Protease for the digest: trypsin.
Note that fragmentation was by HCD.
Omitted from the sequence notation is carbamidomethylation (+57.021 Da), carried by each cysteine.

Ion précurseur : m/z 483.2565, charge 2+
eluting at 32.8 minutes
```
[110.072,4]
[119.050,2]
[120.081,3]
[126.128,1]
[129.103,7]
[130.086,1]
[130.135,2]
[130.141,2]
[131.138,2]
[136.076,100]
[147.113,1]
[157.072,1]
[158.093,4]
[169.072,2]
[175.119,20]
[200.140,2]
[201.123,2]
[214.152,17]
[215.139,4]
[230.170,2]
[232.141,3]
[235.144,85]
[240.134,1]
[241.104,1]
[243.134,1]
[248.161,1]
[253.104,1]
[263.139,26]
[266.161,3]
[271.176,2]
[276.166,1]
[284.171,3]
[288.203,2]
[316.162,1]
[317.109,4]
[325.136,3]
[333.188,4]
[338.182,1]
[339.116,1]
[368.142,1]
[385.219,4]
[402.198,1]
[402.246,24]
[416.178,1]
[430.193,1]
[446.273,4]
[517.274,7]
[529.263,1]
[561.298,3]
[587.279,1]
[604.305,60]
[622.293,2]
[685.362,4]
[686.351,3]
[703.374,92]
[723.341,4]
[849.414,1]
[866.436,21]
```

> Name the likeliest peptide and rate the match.
1. VYVSDNIR | confident, 99%

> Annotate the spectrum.
y1 (175.119), y2 (288.203), y3 (402.246), y4 (517.274), y5 (604.305), y6 (703.374), y7 (866.436), b2 (263.139), y1-NH3 (158.093), y2-NH3 (271.176), y3-NH3 (385.219), y5-NH3 (587.279), y6-H2O (685.362), y6-NH3 (686.351), y7-NH3 (849.414), a2 (235.144), SDN internal (317.109), VSDN internal (416.178), SDNI internal (430.193), immonium Y (136.076)

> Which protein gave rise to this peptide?
Nuclear pore membrane glycoprotein 210 (NUP210, Q8TEM1, Homo sapiens), residues 380 to 387.